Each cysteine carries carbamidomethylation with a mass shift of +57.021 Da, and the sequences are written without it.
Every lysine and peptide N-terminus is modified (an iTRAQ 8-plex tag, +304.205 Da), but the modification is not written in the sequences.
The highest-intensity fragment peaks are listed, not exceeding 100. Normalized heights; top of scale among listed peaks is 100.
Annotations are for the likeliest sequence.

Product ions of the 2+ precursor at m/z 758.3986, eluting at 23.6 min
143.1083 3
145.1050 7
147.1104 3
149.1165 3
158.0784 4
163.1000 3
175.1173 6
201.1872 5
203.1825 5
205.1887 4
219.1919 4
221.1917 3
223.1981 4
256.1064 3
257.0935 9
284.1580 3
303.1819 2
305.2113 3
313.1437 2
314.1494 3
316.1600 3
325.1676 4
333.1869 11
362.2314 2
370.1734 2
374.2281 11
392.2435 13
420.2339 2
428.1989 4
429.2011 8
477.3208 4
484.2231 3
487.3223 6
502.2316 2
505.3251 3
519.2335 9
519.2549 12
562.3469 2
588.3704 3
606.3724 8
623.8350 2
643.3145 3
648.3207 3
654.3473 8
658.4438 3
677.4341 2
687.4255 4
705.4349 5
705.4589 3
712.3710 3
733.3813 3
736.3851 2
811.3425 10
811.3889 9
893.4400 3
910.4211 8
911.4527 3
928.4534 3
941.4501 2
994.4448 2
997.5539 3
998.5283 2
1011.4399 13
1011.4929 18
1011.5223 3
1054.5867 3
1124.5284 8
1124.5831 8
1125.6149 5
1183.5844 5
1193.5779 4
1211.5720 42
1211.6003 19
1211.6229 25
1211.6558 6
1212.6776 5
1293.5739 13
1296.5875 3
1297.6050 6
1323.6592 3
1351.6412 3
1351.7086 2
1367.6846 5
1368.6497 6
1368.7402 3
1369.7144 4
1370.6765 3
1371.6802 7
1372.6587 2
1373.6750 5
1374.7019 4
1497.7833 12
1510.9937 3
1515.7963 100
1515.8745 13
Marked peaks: prec at 1515.7963, y9 at 1011.4929, b1 at 392.2435, y5 at 519.2549, y3 at 333.1869, y7 at 811.3425, b3 at 606.3724, y8 at 910.4211, b2-H2O at 487.3223, y1 at 175.1173, b4 at 705.4349, b4-H2O at 687.4255, b2 at 505.3251, b6 at 997.5539, b7 at 1054.5867, cleaved tag at 305.2113, y3-NH3 at 316.1600, b3-H2O at 588.3704, b10-H2O at 1323.6592, y5-NH3 at 502.2316, y9-NH3 at 994.4448
Likeliest peptide: SITVYEGESAR [99%]
Mods: only the fixed ones
Calculated monoisotopic mass: 1514.7883 Da
Mass error: -3.8 ppm
Share of listed intensity explained: 35%
Bond coverage: 8 of 10
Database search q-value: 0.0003
Protein match: Titin (TTN, A0ABI8A553)

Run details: Sample organism: Felis catus. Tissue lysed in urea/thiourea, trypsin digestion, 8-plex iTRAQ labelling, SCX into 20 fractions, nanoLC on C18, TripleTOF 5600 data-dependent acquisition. Protein digestion was performed with trypsin. For these measurements the instrument was TripleTOF 5600.